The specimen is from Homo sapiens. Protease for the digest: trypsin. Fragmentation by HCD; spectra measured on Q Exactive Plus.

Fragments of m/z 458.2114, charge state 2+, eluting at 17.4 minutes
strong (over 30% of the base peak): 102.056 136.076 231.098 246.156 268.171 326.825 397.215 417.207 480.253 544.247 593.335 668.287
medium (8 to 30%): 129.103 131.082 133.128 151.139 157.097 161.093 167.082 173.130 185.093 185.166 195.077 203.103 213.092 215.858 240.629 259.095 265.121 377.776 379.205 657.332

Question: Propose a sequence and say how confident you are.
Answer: EELM(+15.99)ESR(+6.02)
How sure: confident

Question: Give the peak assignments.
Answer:
- a1+, 102.056
- a2+, 231.098
- b2+, 259.095
- y2+, 268.171
- y3-H2O+, 379.205
- y3+, 397.215
- y4-CH4SO+, 480.253
- y4+, 544.247
- y5-CH4SO+, 593.335
- y5+, 657.332

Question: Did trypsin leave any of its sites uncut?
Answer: Zero missed sites.